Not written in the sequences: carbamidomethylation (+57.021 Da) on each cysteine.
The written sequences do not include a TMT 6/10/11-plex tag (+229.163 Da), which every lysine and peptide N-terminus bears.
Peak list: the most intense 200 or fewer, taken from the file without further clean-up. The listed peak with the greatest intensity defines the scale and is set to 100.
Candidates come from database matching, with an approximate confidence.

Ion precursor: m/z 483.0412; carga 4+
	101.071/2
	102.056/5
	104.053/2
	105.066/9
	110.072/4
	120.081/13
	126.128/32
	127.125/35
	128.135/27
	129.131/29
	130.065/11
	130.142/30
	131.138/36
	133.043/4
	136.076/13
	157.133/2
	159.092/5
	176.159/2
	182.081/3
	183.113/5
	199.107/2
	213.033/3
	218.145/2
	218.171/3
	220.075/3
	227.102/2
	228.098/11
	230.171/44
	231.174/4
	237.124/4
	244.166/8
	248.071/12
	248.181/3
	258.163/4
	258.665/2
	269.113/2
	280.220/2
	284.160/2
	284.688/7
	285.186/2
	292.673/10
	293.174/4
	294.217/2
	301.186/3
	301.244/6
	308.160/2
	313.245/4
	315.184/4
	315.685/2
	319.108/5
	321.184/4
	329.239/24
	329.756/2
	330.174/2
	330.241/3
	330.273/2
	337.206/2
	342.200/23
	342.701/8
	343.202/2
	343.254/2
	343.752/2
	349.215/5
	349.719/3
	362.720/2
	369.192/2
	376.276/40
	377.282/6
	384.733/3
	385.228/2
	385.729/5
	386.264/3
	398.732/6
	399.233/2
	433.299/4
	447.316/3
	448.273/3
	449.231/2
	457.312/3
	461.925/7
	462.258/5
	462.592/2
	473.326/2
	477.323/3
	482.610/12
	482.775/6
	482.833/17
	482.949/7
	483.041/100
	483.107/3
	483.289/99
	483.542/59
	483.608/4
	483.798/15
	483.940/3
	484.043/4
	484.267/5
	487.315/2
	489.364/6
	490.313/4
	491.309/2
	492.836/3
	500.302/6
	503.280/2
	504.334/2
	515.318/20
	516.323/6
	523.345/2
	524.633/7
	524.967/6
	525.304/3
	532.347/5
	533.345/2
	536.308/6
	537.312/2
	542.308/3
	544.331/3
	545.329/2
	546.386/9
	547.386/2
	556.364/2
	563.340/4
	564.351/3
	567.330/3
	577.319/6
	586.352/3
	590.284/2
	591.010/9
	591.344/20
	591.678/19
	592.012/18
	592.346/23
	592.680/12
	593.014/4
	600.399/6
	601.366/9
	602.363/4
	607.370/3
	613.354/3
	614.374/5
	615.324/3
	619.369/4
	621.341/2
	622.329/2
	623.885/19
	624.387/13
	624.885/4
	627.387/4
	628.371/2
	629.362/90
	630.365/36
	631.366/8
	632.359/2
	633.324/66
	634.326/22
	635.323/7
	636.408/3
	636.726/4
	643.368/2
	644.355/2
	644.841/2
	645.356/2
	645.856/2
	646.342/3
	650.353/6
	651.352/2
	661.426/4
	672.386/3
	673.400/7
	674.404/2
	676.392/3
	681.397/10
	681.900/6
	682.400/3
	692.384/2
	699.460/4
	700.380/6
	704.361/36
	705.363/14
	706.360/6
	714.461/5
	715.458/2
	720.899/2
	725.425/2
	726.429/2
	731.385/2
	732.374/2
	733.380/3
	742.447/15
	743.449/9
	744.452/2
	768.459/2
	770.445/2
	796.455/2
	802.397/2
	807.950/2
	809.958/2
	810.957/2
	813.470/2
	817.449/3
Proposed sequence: KVINAFDDGLK with a sodium ion in place of a proton (+21.982 Da) (unlocalised) (toss-up, 40%)
Observed mass: 1928.136 Da
Fragment matches: 120.08 [immonium F] | 126.13 [reporter] | 127.13 [reporter] | 128.14 [reporter] | 129.13 [reporter] | 130.14 [reporter] | 131.14 [reporter] | 230.17 [tag ion] | 231.17 [tag ion 13C] | 294.22 [b1^2] | 342.20 [y4^2] | 342.70 [y4^2 13C] | 343.20 [y4^2 13C2] | 343.75 [b2^2] | 376.28 [y1] | 377.28 [y1 13C] | 457.31 [b4^2] | 483.04 [precursor^4] | 483.29 [precursor^4 13C] | 483.54 [precursor^4 13C2] | 489.36 [y2] | 492.84 [b5^2] | 546.39 [y3] | 547.39 [y3 13C] | 622.33 [y9^2] | 623.89 [b7^2] | 624.39 [b7^2 13C] | 624.89 [b7^2 13C2] | 692.38 [b8^2] | 720.90 [b9^2]

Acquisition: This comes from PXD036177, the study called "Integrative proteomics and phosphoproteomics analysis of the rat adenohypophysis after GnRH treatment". The sample under study is from Rattus norvegicus. Conditions of this sample: material: adenohypophysis; multiplexed conditions: negative control and GnRH (gonadorelin) treated. Protease: trypsin. Instrument and fragmentation method: Q Exactive HF, HCD.